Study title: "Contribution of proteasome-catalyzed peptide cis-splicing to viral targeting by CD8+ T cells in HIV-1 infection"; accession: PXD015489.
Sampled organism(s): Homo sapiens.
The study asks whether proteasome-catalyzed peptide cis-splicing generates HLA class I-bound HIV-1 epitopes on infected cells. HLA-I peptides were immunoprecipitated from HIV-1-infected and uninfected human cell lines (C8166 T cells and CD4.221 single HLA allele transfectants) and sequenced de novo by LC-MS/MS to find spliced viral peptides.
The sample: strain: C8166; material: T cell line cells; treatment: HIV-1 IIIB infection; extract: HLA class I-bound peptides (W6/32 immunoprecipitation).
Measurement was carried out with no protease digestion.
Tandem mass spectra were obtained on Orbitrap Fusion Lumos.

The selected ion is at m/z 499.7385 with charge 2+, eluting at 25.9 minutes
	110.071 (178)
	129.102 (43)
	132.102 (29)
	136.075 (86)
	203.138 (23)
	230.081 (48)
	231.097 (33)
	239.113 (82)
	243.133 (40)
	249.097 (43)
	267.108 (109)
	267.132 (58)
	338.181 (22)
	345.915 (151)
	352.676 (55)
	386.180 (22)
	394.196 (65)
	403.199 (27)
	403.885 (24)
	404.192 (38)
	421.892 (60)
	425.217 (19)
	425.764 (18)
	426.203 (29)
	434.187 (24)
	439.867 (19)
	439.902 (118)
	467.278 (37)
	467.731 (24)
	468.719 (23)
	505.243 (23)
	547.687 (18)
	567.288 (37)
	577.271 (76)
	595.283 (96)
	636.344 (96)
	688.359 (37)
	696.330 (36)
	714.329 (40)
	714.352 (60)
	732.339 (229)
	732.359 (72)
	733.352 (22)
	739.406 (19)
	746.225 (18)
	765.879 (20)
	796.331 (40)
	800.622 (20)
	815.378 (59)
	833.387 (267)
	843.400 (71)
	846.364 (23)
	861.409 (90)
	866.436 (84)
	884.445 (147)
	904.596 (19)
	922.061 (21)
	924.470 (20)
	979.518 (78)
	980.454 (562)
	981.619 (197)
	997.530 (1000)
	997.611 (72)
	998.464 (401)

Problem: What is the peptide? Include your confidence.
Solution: HEGAVTHTF [very strong, 99%]

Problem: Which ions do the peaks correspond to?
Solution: imm H at 110.07; a2 at 239.11; b2-H2O at 249.10; b2 at 267.11; y2 at 267.13; VTH internal at 338.18; y3-H2O at 386.18; y3 at 404.19; y4 at 505.24; a6 at 567.29; b6-H2O at 577.27; b6 at 595.28; b7-H2O at 714.33; y7-H2O at 714.35; b7 at 732.34; y7 at 732.36; b8-H2O at 815.38; b8 at 833.39; y8-H2O at 843.40; y8 at 861.41; precursor at 998.46

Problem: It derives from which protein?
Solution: Ribosomal protein S6 kinase beta-2 (RPS6KB2, Q9UBS0), residues 221 to 229.

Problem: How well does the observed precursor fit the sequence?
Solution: We calculate m/z 499.7381, so the error is +0.7 ppm.

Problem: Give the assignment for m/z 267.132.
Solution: That peak, m/z 267.132, is y2: the last 2 residues (TF), charge 1+.

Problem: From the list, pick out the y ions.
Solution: y2, y3, y4, y7 and y8.